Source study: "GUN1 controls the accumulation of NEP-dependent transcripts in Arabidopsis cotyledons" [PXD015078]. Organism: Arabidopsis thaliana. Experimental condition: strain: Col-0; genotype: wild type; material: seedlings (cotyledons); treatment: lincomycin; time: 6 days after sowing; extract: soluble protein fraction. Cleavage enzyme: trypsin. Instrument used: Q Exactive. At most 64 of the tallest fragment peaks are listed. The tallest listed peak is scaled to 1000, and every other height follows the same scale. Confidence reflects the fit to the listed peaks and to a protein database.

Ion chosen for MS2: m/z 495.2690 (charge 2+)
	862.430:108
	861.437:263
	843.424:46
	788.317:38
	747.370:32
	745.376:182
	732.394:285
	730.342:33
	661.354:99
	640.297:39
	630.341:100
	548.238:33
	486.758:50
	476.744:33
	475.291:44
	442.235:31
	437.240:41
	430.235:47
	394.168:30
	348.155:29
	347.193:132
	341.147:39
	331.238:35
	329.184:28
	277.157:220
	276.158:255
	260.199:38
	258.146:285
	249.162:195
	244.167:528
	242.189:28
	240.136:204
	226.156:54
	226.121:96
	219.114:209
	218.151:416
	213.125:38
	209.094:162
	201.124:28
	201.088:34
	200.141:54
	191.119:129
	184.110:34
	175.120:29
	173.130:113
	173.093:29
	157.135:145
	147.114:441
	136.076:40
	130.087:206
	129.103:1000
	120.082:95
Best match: KEAADQSLK
Certainty: 0.99
PTMs: none
Molecular formula: C41H72N12O16
Calculated mass: 988.5189 Da
Precursor error: +4.6 ppm
Explained intensity: 44%
Bonds covered: 6 of 8
Measured neutral mass: 988.523 Da
Explained peaks: 129.103 = y1-H2O; 130.087 = y1-NH3; 147.114 = y1; 240.136 = b2-H2O; 242.189 = y2-H2O; 258.146 = b2; 260.199 = y2; 329.184 = b3; 475.291 = y4; 486.758 = parent-NH3^2+; 661.354 = y6; 730.342 = b7; 732.394 = y7; 843.424 = b8; 861.437 = y8